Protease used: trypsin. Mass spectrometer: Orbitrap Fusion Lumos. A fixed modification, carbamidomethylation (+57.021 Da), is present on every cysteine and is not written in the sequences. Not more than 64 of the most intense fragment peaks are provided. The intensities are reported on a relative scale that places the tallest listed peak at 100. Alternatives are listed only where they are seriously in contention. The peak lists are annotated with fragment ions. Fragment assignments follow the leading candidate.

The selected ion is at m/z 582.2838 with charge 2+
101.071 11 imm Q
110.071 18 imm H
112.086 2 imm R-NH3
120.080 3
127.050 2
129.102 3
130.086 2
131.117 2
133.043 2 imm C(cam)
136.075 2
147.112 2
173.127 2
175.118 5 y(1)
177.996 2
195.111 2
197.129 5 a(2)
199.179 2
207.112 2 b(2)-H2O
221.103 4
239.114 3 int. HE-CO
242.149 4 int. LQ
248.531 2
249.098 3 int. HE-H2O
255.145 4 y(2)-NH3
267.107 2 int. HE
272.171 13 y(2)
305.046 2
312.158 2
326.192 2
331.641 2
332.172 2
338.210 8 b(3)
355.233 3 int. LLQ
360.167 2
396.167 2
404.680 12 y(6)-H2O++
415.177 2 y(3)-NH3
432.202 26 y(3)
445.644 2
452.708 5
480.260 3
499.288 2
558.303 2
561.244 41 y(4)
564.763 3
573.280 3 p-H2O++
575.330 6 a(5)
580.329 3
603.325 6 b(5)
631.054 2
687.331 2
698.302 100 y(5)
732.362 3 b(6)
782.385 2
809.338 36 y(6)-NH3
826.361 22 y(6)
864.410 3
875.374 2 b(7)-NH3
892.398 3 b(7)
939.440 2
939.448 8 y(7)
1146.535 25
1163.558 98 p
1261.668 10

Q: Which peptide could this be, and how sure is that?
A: {"(pyro)-QLLQHECPR": "secure"}

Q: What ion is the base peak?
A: The peak at m/z 698.302 is the ion y(5), which here means the last 5 residues (HECPR), charge 1+.